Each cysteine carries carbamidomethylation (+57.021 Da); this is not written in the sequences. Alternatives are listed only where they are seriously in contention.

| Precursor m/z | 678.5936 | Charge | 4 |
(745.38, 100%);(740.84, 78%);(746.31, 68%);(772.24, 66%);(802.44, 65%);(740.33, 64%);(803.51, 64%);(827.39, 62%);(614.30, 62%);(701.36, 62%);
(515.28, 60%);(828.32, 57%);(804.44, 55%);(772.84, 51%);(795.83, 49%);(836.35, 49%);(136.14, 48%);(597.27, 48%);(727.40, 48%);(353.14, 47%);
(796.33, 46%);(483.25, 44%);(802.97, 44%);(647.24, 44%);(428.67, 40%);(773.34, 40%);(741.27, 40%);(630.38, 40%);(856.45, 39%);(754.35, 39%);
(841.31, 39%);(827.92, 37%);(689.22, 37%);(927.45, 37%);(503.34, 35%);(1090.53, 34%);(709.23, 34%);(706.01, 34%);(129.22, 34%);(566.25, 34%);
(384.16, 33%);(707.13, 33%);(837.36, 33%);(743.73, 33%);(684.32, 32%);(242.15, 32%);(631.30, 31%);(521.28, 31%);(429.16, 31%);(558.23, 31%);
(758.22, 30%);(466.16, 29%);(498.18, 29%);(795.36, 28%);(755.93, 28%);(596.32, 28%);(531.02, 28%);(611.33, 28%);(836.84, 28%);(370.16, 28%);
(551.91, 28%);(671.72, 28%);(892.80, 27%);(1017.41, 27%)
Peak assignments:
- y4, 558.23
- y14 2+, 772.24
- y15 2+ +Q, 836.35
- y16 2+ +L, 892.80
- b4, 370.16
- b5 +I, 483.25
- b6 +M, 614.30
- b7 +L, 727.40
- b8 +E, 856.45
- b9 +A, 927.45
- b5-NH3, 466.16
- b6-H2O, 596.32
- y13 2+ or y20 3+, 743.73
- immonium Y, 136.14
Suggested sequence: QVAAIMLEALQGEGGIRPGDM[Oxidation]TYFK
Confidence in the match: 95%
Modified residues: oxidation on M21
Elemental formula: C119H191N31O37S2
Error: -0.2 ppm
Backbone bonds with an ion: 9 of 24
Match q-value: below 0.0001
Source protein: Acetylornithine aminotransferase (argD, Q111I1)
Location: 204-228

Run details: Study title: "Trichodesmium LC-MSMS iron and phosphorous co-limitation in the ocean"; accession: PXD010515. The biological source of the sample is Trichodesmium erythraeum IMS101. Recorded for this sample: strain: IMS101. Digest: trypsin. Mass spectrometer: Orbitrap Fusion. Fragment tolerance: 0.5 m/z.